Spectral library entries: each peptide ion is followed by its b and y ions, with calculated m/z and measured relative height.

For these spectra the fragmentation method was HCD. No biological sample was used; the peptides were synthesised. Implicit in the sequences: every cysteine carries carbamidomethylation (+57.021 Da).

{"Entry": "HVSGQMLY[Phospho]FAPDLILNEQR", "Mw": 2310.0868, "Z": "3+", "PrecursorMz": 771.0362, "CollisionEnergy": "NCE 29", "peakList": [[303.178, 60, "y2"], [377.189, 50, "b7++"], [432.220, 60, "y3"], [498.704, 590, "b8++"], [509.247, 110, "b5"], [546.263, 300, "y4"], [549.301, 480, "y9++"], [607.757, 120, "b10++"], [640.287, 210, "b6"], [659.347, 610, "y5"], [753.371, 340, "b7"], [772.431, 300, "y6"], [885.515, 180, "y7"], [996.401, 360, "b8"], [1000.542, 150, "y8"], [1097.595, 1000, "y9"], [1143.469, 230, "b9"], [1168.632, 60, "y10"], [1214.506, 600, "b10"], [1315.700, 40, "y11"]]}

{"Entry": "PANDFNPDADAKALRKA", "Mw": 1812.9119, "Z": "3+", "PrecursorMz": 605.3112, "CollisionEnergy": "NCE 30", "peakList": [[169.097, 524, "b2"], [283.140, 190, "b3"], [343.737, 143, "y6++"], [379.256, 333, "y7++"], [398.167, 190, "b4"], [472.288, 381, "y9++"], [545.235, 48, "b5"], [558.372, 333, "y5"], [578.328, 667, "y11++"], [635.349, 286, "y12++"], [659.278, 190, "b6"], [686.467, 143, "y6"], [708.883, 381, "y13++"], [766.397, 428, "y14++"], [823.418, 1000, "y15++"], [858.937, 762, "y16++"], [872.531, 333, "y8"], [943.568, 190, "y9"], [1057.422, 95, "b10"], [1155.648, 238, "y11"]]}

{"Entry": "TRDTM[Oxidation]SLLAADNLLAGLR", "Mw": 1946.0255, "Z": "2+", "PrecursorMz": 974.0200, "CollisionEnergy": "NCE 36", "peakList": [[175.119, 60, "y1"], [258.156, 20, "b2"], [345.224, 20, "y3"], [373.183, 40, "b3"], [416.262, 20, "y4"], [529.346, 10, "y5"], [709.851, 10, "b13++"], [756.473, 180, "y7"], [871.500, 30, "y8"], [934.466, 10, "b8"], [942.537, 1000, "y9"], [1013.574, 80, "y10"], [1126.658, 50, "y11"], [1191.567, 20, "b11"], [1239.742, 30, "y12"], [1326.774, 40, "y13"]]}

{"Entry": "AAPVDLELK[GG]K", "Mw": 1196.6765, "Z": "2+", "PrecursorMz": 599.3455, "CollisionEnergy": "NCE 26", "peakList": [[143.081, 20, "b2"], [147.113, 10, "y1"], [240.134, 10, "b3"], [389.251, 20, "y2"], [502.335, 20, "y3"], [528.308, 1000, "y8++"], [563.827, 30, "y9++"], [631.377, 30, "y4"], [744.461, 30, "y5"], [859.488, 110, "y6"], [958.557, 30, "y7"], [1055.609, 60, "y8"]]}

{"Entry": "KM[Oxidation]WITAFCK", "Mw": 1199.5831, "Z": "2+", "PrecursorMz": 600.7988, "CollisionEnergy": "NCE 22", "peakList": [[147.113, 185, "y1"], [276.138, 323, "b2"], [307.143, 338, "y2"], [454.212, 169, "y3"], [462.217, 92, "b3"], [525.249, 108, "y4"], [527.746, 31, "b8++"], [536.751, 446, "y8++"], [575.301, 169, "b4"], [626.297, 385, "y5"], [676.349, 62, "b5"], [739.381, 215, "y6"], [747.386, 123, "b6"], [894.454, 261, "b7"], [925.460, 754, "y7"], [1054.485, 200, "b8"], [1072.495, 1000, "y8"]]}

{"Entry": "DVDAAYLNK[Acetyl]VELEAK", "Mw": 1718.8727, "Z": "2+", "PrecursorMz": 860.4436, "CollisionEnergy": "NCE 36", "peakList": [[147.113, 150, "y1"], [215.103, 610, "b2"], [218.150, 320, "y2"], [330.130, 1000, "b3"], [347.193, 140, "y3"], [401.167, 430, "b4"], [460.277, 270, "y4"], [472.204, 260, "b5"], [589.319, 390, "y5"], [635.267, 50, "b6"], [660.364, 50, "y11++"], [688.388, 260, "y6"], [748.351, 20, "b7"], [858.493, 160, "y7"], [972.536, 290, "y8"], [1032.500, 20, "b9"], [1085.620, 250, "y9"], [1248.683, 170, "y10"], [1319.721, 80, "y11"], [1390.758, 10, "y12"], [1505.785, 10, "y13"]]}

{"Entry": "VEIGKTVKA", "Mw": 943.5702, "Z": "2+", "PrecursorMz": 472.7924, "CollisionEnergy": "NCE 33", "peakList": [[218.150, 210, "y2"], [229.118, 1000, "b2"], [302.195, 30, "y6++"], [317.218, 70, "y3"], [342.202, 40, "b3"], [358.737, 190, "y7++"], [399.224, 20, "b4"], [418.266, 130, "y4"], [423.258, 90, "y8++"], [527.319, 20, "b5"], [546.361, 60, "y5"], [603.382, 560, "y6"], [628.366, 110, "b6"], [716.466, 830, "y7"], [727.435, 40, "b7"], [845.509, 300, "y8"]]}

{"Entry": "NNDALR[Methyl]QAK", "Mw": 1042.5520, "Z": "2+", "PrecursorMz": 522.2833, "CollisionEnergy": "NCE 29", "peakList": [[147.113, 330, "y1"], [218.150, 70, "y2"], [229.093, 450, "b2"], [344.120, 400, "b3"], [350.727, 250, "y6++"], [408.240, 230, "y7++"], [415.157, 60, "b4"], [465.262, 830, "y8++"], [516.325, 290, "y4"], [629.409, 390, "y5"], [698.358, 90, "b6"], [700.446, 630, "y6"], [815.473, 1000, "y7"], [826.417, 60, "b7"], [897.454, 430, "b8"]]}

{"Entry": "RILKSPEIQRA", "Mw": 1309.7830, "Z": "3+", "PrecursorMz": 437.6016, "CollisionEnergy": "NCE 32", "peakList": [[244.153, 20, "y4++"], [246.156, 70, "y2"], [256.189, 30, "b4++"], [270.192, 180, "b2"], [299.705, 330, "b5++"], [348.232, 120, "b6++"], [357.201, 750, "y6++"], [374.215, 470, "y3"], [383.277, 80, "b3"], [400.717, 40, "y7++"], [412.753, 150, "b7++"], [469.295, 30, "b8++"], [487.299, 1000, "y4"], [511.371, 610, "b4"], [616.341, 720, "y5"], [713.394, 460, "y6"], [800.426, 80, "y7"], [824.499, 60, "b7"]]}

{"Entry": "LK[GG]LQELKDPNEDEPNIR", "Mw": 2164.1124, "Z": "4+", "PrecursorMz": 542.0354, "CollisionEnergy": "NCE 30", "peakList": [[175.119, 80, "y1"], [250.153, 280, "y4++"], [288.203, 40, "y2"], [299.190, 10, "b4++"], [356.229, 110, "b2"], [363.711, 30, "b5++"], [402.246, 130, "y3"], [469.313, 50, "b3"], [499.299, 1000, "y4"], [541.814, 160, "b8++"], [590.340, 60, "b9++"], [597.372, 50, "b4"], [628.341, 190, "y5"], [647.362, 160, "b10++"], [663.818, 20, "y11++"], [711.883, 60, "b11++"], [720.360, 10, "y12++"], [726.414, 90, "b5"], [743.368, 160, "y6"], [769.396, 100, "b12++"], [784.881, 10, "y13++"], [833.918, 20, "b13++"], [839.499, 60, "b6"], [872.411, 40, "y7"], [967.594, 10, "b7"], [986.454, 10, "y8"], [1082.620, 30, "b8"]]}

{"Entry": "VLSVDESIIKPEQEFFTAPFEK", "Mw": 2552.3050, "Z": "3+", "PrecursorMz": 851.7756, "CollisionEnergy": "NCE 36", "peakList": [[147.113, 80, "y1"], [213.160, 540, "b2"], [276.155, 230, "y2"], [300.192, 230, "b3"], [423.224, 130, "y3"], [520.277, 1000, "y4"], [558.274, 40, "y9++"], [591.314, 240, "y5"], [692.361, 190, "y6"], [735.351, 40, "y12++"], [799.398, 90, "y13++"], [839.430, 150, "y7"], [855.940, 10, "y14++"], [955.999, 10, "y16++"], [986.498, 90, "y8"], [1020.520, 10, "y17++"], [1078.033, 10, "y18++"], [1115.541, 40, "y9"], [1243.599, 50, "y10"], [1372.642, 20, "y11"], [1469.695, 250, "y12"], [1597.790, 60, "y13"], [1710.874, 20, "y14"]]}

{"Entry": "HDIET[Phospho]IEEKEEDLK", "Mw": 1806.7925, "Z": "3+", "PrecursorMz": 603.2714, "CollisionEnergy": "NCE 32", "peakList": [[147.113, 360, "y1"], [253.093, 430, "b2"], [260.197, 1000, "y2"], [366.177, 130, "b3"], [495.220, 100, "b4"], [504.266, 60, "y4"], [566.790, 50, "y9++"], [633.309, 200, "y5"], [761.404, 120, "y6"], [890.447, 130, "y7"], [1019.489, 130, "y8"], [1313.587, 60, "y10"]]}